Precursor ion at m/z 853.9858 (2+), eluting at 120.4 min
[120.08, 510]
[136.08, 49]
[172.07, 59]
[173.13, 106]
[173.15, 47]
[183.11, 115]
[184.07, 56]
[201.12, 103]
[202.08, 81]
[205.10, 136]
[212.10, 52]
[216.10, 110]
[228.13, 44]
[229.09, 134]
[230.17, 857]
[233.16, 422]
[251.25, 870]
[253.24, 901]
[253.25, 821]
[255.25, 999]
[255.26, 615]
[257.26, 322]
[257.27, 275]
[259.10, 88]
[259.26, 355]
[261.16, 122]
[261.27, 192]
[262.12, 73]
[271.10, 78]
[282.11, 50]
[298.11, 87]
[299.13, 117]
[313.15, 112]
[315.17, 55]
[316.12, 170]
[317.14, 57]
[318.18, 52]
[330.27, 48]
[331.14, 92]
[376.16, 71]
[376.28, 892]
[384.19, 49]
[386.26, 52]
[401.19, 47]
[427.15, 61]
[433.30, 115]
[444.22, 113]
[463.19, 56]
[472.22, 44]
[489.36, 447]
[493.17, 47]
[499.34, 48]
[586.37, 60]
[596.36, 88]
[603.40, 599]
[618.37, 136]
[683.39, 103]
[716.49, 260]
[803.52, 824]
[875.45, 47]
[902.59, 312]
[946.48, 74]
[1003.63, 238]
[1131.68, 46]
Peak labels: 376.28 -> y1; 489.36 -> y2; 603.40 -> y3; 716.49 -> y4; 803.52 -> y5; 902.59 -> y6; 1003.63 -> y7; 261.16 -> b2; 318.18 -> b3; 586.37 -> y3-NH3; 472.22 -> b5-NH3; 233.16 -> a2; 229.09 -> int GGN; 259.10 -> int GNS; 262.12 -> int FGG; 299.13 -> int SQT-H2O; 315.17 -> int SLN; 316.12 -> int GGNS; 317.14 -> int SQT; 376.16 -> int FGGN; 120.08 -> Imm-F; 230.17 -> cleaved tag
Likeliest peptide: LFGGNSQTVSLNIK[TMT6plex]
Posterior probability: 99%
Calculated mass: 1705.9566 Da
Explained intensity: 45%
Backbone bonds with an ion: 9 of 13
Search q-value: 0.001
Species: Mytilus galloprovincialis
Neutral mass: 1705.957 Da
Stretches of unproven order: L1-F2, G4-Q7

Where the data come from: The analysed material came from Mytilus galloprovincialis. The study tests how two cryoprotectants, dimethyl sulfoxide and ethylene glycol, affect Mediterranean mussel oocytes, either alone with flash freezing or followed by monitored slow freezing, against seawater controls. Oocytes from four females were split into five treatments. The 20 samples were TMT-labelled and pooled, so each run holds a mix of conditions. The sample: material: oocytes; multiplexed conditions: seawater control, DMSO 1.5 M, ethylene glycol 1.5 M, each cryoprotectant with flash freezing or monitored slow freezing; fraction: 7. Digestion: trypsin. For these measurements the instrument was LTQ Orbitrap Elite.